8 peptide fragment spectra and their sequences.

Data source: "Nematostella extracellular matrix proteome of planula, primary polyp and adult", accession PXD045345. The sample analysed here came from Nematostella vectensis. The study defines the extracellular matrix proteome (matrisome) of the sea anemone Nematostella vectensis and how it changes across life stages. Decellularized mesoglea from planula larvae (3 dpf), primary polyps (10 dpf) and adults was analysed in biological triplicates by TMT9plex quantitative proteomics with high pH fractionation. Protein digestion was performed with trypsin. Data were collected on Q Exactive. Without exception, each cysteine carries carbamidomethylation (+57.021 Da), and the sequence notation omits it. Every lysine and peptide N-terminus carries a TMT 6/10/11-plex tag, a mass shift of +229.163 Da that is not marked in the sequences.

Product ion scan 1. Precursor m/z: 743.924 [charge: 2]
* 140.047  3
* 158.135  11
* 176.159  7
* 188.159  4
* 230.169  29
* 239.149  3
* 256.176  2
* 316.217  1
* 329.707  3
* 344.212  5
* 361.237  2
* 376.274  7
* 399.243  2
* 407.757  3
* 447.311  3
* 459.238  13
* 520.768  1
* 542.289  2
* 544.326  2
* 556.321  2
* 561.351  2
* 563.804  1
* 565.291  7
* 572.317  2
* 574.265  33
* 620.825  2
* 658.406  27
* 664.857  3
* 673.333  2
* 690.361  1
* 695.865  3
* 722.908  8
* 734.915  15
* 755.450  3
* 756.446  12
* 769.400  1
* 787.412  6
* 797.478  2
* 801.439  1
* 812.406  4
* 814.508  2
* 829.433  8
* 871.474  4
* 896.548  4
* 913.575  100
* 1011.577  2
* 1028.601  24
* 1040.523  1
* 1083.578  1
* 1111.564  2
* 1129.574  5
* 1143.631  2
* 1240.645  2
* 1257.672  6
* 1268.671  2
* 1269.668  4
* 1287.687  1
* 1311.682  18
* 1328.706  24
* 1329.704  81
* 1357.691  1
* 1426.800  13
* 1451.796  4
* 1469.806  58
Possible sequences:
#1 NDDVRPNAK 99%
Formula: C57[13C]8H109N17[15N]2O20; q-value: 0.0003; Protein match: VWFA domain-containing protein (NEMVEDRAFT_v1g207953, A7S7E3)
Peak identities:
- 230.169: intact tag
- 256.176: VR internal
- 316.217: a1
- 329.707: y4^2
- 344.212: b1
- 376.274: y1
- 399.243: y5-NH3^2
- 407.757: y5^2
- 447.311: y2
- 459.238: b2
- 520.768: b7^2
- 544.326: y3-NH3
- 561.351: y3
- 563.804: y8-NH3^2
- 572.317: y8^2
- 574.265: b3
- 658.406: y4
- 673.333: b4
- 734.915: p-H2O^2
- 797.478: y5-NH3
- 801.439: a5
- 812.406: b5-NH3
- 814.508: y5
- 829.433: b5
- 896.548: y6-NH3
- 913.575: y6
- 1011.577: y7-NH3
- 1028.601: y7
- 1040.523: b7
- 1111.564: b8
- 1143.631: y8

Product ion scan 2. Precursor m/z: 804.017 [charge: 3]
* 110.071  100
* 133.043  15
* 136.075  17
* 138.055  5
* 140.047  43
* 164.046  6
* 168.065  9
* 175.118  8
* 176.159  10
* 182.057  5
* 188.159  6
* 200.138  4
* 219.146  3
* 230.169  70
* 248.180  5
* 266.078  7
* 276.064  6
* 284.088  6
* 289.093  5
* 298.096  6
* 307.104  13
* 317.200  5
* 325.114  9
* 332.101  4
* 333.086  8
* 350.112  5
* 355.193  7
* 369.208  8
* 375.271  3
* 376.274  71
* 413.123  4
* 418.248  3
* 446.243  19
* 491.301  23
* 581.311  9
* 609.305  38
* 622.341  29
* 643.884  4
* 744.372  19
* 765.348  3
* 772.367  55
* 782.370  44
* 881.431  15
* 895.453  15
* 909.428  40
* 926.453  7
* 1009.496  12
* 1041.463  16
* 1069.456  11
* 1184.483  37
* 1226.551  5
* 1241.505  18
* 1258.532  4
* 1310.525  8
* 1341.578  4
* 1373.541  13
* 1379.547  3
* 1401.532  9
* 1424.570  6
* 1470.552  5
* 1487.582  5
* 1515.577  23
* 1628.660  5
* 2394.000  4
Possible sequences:
#1 SEYYHCDGCNLCMDK 99%
Formula: C94[13C]8H154N24[15N]2O33S4; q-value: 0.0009; Protein match: Uncharacterized protein (NEMVEDRAFT_v1g203178, A7RWH3)
Peak identities:
- 110.071: immonium H
- 133.043: immonium C(cam)
- 136.075: immonium Y
- 230.169: intact tag
- 276.064: CD internal
- 298.096: HC internal
- 317.200: b1
- 332.101: GCN internal
- 333.086: CDG internal
- 376.274: y1
- 413.123: HCD internal
- 418.248: a2
- 446.243: b2
- 491.301: y2
- 581.311: a3
- 609.305: b3
- 622.341: y3
- 744.372: a4
- 765.348: y4-NH3
- 772.367: b4
- 782.370: y4
- 881.431: a5
- 895.453: y5
- 909.428: b5
- 1009.496: y6
- 1041.463: a6
- 1069.456: b6
- 1184.483: b7
- 1226.551: y8
- 1241.505: b8
- 1341.578: y9
- 1373.541: a9
- 1401.532: b9
- 1487.582: a10
- 1515.577: b10
- 1628.660: b11

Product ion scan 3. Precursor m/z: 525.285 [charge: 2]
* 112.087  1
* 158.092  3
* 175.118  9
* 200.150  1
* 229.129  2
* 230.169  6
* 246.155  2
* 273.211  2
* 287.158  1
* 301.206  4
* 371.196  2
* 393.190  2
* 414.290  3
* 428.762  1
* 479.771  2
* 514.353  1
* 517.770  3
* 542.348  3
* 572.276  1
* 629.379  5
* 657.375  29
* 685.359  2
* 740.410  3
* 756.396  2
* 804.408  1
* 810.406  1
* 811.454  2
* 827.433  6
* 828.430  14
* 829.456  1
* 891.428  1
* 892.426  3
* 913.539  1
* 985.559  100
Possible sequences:
#1 ALQDM[Oxidation]AR 99%
Formula: C40[13C]4H77N12[15N]O14S; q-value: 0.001; Protein match: Medium-chain specific acyl-CoA dehydrogenase, mitochondrial (NEMVEDRAFT_v1g125111, A7SNP7)
Peak identities:
- 112.087: immonium R-NH3
- 158.092: y1-NH3
- 175.118: y1
- 229.129: y2-NH3
- 230.169: intact tag
- 246.155: y2
- 273.211: a1
- 301.206: b1
- 393.190: y3
- 414.290: b2
- 514.353: a3
- 542.348: b3
- 572.276: y5-CH4SO
- 629.379: a4
- 657.375: b4
- 685.359: y6-CH4SO
- 740.410: b5-CH4SO
- 804.408: b5

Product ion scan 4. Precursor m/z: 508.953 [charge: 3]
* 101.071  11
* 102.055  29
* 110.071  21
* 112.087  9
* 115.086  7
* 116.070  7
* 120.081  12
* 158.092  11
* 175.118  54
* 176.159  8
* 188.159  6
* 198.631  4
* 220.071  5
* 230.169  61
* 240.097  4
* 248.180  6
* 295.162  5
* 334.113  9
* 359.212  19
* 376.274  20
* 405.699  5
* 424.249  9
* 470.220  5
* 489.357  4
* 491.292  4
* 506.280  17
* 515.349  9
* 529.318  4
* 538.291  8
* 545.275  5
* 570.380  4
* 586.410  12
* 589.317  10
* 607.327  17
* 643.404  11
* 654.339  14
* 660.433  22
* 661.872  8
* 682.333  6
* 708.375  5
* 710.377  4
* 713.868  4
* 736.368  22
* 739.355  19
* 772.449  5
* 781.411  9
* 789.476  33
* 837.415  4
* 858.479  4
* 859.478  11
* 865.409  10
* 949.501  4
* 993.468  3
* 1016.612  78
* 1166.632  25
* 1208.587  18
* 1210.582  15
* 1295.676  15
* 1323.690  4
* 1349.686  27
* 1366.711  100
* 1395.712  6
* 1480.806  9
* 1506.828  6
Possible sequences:
#1 EFTEEQKR 99%
Formula: C61[13C]8H111N15[15N]2O21; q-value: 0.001
Peak identities:
- 101.071: immonium Q
- 102.055: immonium E
- 112.087: immonium R-NH3
- 120.081: immonium F
- 158.092: y1-NH3
- 175.118: y1
- 230.169: intact tag
- 359.212: b1
- 506.280: b2
- 515.349: y2-NH3
- 589.317: b3-H2O
- 607.327: b3
- 643.404: y3-NH3
- 660.433: y3
- 708.375: a4
- 736.368: b4
- 772.449: y4-NH3
- 789.476: y4
- 837.415: a5
- 865.409: b5
- 993.468: b6
- 1166.632: y7

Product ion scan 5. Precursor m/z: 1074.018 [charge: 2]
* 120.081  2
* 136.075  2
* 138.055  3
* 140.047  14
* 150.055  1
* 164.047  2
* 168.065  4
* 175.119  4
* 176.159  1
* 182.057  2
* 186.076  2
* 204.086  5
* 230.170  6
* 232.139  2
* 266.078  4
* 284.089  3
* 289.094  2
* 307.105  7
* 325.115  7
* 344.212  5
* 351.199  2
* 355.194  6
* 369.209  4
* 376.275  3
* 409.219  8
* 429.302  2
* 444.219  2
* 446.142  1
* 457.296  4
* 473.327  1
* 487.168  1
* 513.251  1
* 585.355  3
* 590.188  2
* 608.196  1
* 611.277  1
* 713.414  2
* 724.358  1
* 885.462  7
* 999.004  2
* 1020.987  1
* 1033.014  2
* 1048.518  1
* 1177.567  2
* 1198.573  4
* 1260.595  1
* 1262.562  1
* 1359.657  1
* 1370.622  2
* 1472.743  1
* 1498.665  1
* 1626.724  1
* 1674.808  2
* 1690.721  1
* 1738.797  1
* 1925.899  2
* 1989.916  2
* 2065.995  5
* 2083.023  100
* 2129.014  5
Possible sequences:
#1 NIQQGDYEM[Oxidation]VISDYAR 99%
Formula: C89[13C]4H144N23[15N]O32S; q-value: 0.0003; Protein match: Exocyst complex component 2 (NEMVEDRAFT_v1g247537, A7SUT6)
Peak identities:
- 136.075: immonium Y
- 175.119: y1
- 230.170: intact tag
- 344.212: b1
- 409.219: y3
- 429.302: a2
- 457.296: b2
- 585.355: b3
- 611.277: y5
- 713.414: b4
- 724.358: y6
- 885.462: b6
- 1048.518: b7
- 1177.567: b8
- 1198.573: y10-CH4SO
- 1260.595: b9-CH4SO
- 1262.562: y10
- 1370.622: y12-CH4SO
- 1674.808: b13-CH4SO
- 1690.721: y14
- 1738.797: b13

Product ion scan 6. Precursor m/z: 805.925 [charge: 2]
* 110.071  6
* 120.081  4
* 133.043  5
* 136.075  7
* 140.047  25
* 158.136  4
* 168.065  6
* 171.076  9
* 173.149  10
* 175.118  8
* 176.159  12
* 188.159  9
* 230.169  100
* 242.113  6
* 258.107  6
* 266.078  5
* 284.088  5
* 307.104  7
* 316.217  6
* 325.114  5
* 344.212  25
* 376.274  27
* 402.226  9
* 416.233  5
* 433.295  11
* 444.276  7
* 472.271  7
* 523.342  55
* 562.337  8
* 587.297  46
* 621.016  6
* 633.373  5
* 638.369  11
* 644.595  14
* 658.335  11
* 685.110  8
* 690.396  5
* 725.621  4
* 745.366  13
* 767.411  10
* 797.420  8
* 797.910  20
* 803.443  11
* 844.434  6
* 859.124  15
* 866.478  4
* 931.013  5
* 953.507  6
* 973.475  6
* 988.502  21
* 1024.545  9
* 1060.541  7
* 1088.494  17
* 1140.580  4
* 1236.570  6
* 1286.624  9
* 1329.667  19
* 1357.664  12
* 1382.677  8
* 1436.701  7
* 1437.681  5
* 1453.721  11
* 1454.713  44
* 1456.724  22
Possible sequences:
#1 NQDASVEDFK 99%
Formula: C64[13C]8H113N15[15N]2O24; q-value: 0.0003; Protein match: Endoplasmic reticulum chaperone BIP (NEMVEDRAFT_v1g216823, A7SSL5)
Peak identities:
- 120.081: immonium F
- 230.169: intact tag
- 316.217: a1
- 344.212: b1
- 376.274: y1
- 444.276: a2
- 472.271: b2
- 523.342: y2
- 587.297: b3
- 638.369: y3
- 658.335: b4
- 745.366: b5
- 767.411: y4
- 844.434: b6
- 866.478: y5
- 953.507: y6
- 973.475: b7
- 1024.545: y7
- 1088.494: b8

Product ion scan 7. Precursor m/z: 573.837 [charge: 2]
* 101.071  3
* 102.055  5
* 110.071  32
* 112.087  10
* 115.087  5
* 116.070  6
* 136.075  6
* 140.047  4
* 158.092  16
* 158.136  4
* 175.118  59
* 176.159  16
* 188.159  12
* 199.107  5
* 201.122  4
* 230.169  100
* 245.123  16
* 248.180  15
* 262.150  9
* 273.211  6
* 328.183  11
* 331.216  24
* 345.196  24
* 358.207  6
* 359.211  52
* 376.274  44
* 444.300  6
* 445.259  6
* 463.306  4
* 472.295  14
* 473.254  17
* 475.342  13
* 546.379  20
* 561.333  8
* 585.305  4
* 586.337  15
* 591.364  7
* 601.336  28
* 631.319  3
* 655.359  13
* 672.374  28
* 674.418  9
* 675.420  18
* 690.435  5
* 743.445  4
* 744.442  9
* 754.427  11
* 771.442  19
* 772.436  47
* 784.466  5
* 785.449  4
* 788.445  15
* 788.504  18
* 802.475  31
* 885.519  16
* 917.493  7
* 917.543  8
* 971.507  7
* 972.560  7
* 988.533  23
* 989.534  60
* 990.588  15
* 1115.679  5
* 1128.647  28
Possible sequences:
#1 DQLSVISR 99%
Formula: C46[13C]4H88N13[15N]O16; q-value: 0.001; Protein match: HYDIN/VesB/CFA65-like Ig-like domain-containing protein (NEMVEDRAFT_v1g151585, A7T9R2)
Peak identities:
- 101.071: immonium Q
- 112.087: immonium R-NH3
- 158.092: y1-NH3
- 175.118: y1
- 230.169: intact tag
- 245.123: y2-NH3
- 262.150: y2
- 345.196: b1
- 358.207: y3-NH3
- 445.259: a2
- 473.254: b2
- 561.333: y5
- 586.337: b3
- 655.359: b4-H2O
- 674.418: y6
- 744.442: a5
- 754.427: b5-H2O
- 772.436: b5
- 784.466: y7-H2O
- 785.449: y7-NH3
- 802.475: y7
- 885.519: b6
- 972.560: b7

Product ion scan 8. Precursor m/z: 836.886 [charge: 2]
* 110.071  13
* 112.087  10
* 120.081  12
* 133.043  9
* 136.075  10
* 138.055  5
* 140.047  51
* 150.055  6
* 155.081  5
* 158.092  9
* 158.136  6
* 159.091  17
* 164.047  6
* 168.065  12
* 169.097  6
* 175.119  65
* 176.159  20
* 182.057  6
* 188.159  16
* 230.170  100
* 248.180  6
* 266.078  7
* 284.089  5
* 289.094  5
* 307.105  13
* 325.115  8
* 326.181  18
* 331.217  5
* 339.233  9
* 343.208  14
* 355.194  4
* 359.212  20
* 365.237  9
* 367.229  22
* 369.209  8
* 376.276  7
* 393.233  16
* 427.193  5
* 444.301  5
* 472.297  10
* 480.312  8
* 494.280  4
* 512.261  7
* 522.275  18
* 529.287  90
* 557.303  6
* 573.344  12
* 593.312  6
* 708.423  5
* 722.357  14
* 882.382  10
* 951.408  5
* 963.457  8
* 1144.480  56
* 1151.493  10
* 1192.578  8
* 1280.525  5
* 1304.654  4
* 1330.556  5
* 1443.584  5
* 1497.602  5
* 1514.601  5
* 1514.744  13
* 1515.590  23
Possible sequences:
#1 YEAECFDWPAR 99%
Formula: C73[13C]4H106N17[15N]O22S; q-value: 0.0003; Protein match: DZF domain-containing protein (NEMVEDRAFT_v1g11096, A7S2H5)
Peak identities:
- 112.087: immonium R-NH3
- 120.081: immonium F
- 133.043: immonium C(cam)
- 136.075: immonium Y
- 158.092: y1-NH3
- 159.091: immonium W
- 169.097: PA internal
- 175.119: y1
- 230.170: intact tag
- 326.181: y3-NH3
- 343.208: y3
- 365.237: a1
- 393.233: b1
- 494.280: a2
- 512.261: y4-NH3
- 522.275: b2
- 529.287: y4
- 593.312: b3
- 722.357: b4
- 882.382: b5
- 951.408: y7
- 1144.480: b7
- 1151.493: y9
- 1280.525: y10
- 1330.556: b8